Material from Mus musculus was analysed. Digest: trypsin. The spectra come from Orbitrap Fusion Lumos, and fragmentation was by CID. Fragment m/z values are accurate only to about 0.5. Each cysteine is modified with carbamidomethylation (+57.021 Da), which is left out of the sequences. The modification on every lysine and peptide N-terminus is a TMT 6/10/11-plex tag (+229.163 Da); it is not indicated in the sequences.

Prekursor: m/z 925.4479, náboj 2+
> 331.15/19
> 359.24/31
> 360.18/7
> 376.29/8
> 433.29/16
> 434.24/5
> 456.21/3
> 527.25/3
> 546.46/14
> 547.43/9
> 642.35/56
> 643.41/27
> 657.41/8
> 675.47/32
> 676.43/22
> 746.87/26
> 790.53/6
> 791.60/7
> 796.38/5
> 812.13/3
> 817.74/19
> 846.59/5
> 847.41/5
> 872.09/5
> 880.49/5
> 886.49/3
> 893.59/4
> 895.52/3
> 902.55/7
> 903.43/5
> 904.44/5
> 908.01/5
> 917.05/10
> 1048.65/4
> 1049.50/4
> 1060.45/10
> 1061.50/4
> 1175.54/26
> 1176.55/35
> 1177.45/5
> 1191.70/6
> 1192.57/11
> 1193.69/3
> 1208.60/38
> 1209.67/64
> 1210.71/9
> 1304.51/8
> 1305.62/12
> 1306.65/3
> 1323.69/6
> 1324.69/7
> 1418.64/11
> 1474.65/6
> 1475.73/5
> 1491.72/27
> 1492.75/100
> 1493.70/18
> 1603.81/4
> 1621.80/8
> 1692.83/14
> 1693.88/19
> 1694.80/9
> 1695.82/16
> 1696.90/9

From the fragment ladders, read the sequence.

The precursor is at m/z 925.4479, its charge is 2+, and its neutral mass is 1848.881 Da.

From a start of water plus a proton (19.018), the y ions read from the C-terminal end:
y1 376.29: +357.27 = K(+229.16)
y2 433.29: +57.00 = G
y3 546.46: +113.17 = L/I
y4 675.47: +129.01 = E
y5 790.53: +115.06 = D
y7 1048.65: +258.12 = possibly E + E
y8 1208.60: +159.95 = C(+57.02)
y9 1323.69: +115.09 = D
y11 1491.72: +168.03 = tentatively A + P, order unknown
Last y ion to MH+: 358.17 = E with the terminal +229.16

b series (read from the N-terminus; start 1.007, a proton):
b1 359.24: +358.23 = E with the terminal +229.16
b2 456.21: +96.97 = P
b3 527.25: +71.04 = A
b4 642.35: +115.10 = D
b? 1060.45: +418.10 = residues not identified by this step
b? 1175.54: +115.09 = D
b? 1304.51: +128.97 = E
Between the last b ion and the whole peptide (MH+ - H2O): 527.37 = residues not identified by this step

Sequence with mass gaps: EPADC<258.12>DELGK. Any L could be I.

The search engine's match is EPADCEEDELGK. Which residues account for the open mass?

EE weighs 258.085, for the gap of 258.12.
Its calculated mass is 1848.882 Da, and the precursor gives 1848.881.

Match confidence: near certain
Marked peaks: b4 642.35 | y8 1208.60 | y4 675.47 | b1 359.24 | y11 1491.72 | b4 iso1 643.41 | b8 1175.54 | a1 331.15 | y2 433.29 | y3 546.46 | y9-H2O 1305.62 | b7 1060.45 | y4-H2O 657.41 | y1 376.29 | b9 1304.51 | b1 iso1 360.18 | y6-NH3 902.55 | y8-NH3 1191.70 | y5 790.53 | y9 1323.69 | y2 iso1 434.24 | b7 iso1 1061.50 | y7 1048.65 | b2 456.21 | b3 527.25